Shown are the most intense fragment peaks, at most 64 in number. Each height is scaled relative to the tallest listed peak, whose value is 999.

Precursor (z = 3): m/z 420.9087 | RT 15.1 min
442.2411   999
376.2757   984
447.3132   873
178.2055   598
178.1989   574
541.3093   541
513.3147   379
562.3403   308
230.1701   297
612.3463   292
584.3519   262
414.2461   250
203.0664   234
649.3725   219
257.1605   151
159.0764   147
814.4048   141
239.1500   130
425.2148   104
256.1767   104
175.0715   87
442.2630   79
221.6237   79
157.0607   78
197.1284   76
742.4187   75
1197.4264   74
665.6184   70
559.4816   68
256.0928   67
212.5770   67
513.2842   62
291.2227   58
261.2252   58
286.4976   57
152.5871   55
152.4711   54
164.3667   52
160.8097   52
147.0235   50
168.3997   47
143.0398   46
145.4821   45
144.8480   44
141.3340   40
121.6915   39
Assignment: VRGEVASDAK[+229.1629] (prob. 0.99)
Modifications: a TMT 6/10/11-plex tag on K10; Share of listed intensity explained: 70%; Backbone bonds with an ion: 7 of 9
Labelled peaks: 442.2411 (b4), 376.2757 (y1), 447.3132 (y2), 541.3093 (b5), 513.3147 (a5), 562.3403 (y3), 230.1701 (tag ion), 612.3463 (b6), 584.3519 (a6), 414.2461 (a4), 203.0664 (int SD), 649.3725 (y4), 159.0764 (int AS), 814.4048 (b8), 239.1500 (b2-NH3), 425.2148 (b4-NH3), 256.1767 (b2), 175.0715 (int SD-CO), 221.6237 (b4^2)

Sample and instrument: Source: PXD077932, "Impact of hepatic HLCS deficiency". Species sampled: Mus musculus. Digestion of the proteins employed trypsin. Data were collected with HCD fragmentation on Orbitrap Fusion Lumos.